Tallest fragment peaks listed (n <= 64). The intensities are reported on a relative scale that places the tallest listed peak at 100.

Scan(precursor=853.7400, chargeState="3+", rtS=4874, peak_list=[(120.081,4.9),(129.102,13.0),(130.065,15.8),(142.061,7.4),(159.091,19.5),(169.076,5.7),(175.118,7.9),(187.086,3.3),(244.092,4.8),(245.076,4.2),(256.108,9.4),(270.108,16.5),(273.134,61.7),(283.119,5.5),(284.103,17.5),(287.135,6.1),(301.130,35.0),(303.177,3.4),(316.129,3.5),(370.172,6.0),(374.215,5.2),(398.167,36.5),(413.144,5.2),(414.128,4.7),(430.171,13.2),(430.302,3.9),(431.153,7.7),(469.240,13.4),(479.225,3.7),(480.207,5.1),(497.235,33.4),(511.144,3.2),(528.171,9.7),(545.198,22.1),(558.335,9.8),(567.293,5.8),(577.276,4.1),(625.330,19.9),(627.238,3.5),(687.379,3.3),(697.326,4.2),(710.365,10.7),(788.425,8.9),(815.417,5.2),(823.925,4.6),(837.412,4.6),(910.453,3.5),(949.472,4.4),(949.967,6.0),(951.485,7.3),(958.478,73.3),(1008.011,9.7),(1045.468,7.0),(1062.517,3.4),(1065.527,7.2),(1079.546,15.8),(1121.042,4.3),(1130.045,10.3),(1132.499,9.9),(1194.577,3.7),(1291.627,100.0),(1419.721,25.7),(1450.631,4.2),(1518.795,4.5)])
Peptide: NWEDVPGDQVKPDQYTEALAQR 99%
Chemical formula: C111H167N31O39
Calculated monoisotopic mass: 2558.2037 Da
Error: -2.2 ppm
Cleavages seen: 17 of 21
Taxon: Homo sapiens
Assigned peaks: {"imm W": 159.091, "y1": 175.118, "internal-DQ": 244.092, "internal-ED": 245.076, "internal-PGD": 270.108, "a2": 273.134, "b2-H2O": 283.119, "b2-NH3": 284.103, "b2": 301.130, "y2": 303.177, "internal-WE": 316.129, "y3": 374.215, "internal-PGDQ": 398.167, "b3-NH3": 413.144, "b3": 430.171, "internal-WED": 431.153, "internal-KPDQ": 469.240, "internal-PGDQV": 497.235, "b4-NH3": 528.171, "b4": 545.198, "y5": 558.335, "internal-PGDQVK": 625.330, "b5-NH3": 627.238, "y6": 687.379, "y12^2+": 710.365, "y7": 788.425, "y14-NH3^2+": 815.417, "y14^2+": 823.925, "y17-H2O^2+": 949.472, "y17-NH3^2+": 949.967, "y8": 951.485, "y17^2+": 958.478, "y18^2+": 1008.011, "y9-NH3": 1062.517, "y19^2+": 1065.527, "y9": 1079.546, "y20-H2O^2+": 1121.042, "y20^2+": 1130.045, "y10": 1194.577, "y11": 1291.627, "y12": 1419.721, "y13": 1518.795}

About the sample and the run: The study covers Homo sapiens and Mus musculus. Affinity-purified LRRC8A/C volume-regulated anion channel complexes from HEK293 cells (endogenous or overexpressed) were analysed by targeted mass spectrometry. Heavy-labelled reference peptides were used to determine the absolute ratio of LRRC8A to LRRC8C subunits. Proteins were digested with trypsin. MS instrument: Orbitrap Exploris 480.